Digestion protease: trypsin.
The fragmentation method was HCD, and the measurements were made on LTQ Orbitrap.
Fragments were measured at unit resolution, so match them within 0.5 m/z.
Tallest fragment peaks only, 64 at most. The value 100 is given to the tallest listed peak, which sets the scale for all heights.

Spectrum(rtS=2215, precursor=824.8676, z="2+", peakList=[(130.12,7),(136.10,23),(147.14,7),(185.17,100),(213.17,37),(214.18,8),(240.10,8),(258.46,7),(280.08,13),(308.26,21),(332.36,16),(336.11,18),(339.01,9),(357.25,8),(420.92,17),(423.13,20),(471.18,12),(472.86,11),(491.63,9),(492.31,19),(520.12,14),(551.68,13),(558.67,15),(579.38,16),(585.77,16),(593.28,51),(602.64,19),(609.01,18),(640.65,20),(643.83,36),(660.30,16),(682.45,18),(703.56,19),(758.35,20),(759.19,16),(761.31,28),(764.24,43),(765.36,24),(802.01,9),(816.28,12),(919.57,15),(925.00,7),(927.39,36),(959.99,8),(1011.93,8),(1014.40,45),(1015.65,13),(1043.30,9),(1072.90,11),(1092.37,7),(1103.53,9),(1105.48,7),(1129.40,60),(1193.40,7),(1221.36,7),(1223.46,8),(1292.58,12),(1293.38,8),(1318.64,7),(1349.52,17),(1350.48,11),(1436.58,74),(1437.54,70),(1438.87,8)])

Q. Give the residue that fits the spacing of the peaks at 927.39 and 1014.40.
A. The step is 87.01; serine (S) has residue mass 87.03 and matches it.

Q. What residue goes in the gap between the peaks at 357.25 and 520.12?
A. gap=162.87; residue=tyrosine (Y); residue mass=163.06

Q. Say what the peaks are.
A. 147.14 y1, 332.36 y3, 593.28 y5, 764.24 y7, 927.39 y8, 1014.40 y9, 1129.40 y10, 1292.58 y11, 1349.52 y12, 1436.58 y13, 213.17 b2, 357.25 b4, 520.12 b5, 130.12 y1-NH3, 185.17 a2, 492.31 y4 or a5, 136.10 immonium Y, 765.36 y7 iso1, 1350.48 y12 iso1, 1437.54 y13 iso1

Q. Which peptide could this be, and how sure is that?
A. LVSGYDSYGNTC[Carbamidomethyl]GQK
ID confidence: 99%

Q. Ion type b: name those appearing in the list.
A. b2, b4 and b5.

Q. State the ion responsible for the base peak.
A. The peak at m/z 185.17 belongs to a2, i.e. the first 2 residues (LV), charge 1+, minus CO.

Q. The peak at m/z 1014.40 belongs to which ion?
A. The peak at m/z 1014.40 is y9: the last 9 residues (SYGNTCGQK), charge 1+.

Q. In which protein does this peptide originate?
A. Choline transporter-like protein (slc44a1a, F1Q9M4), residues 53 to 67.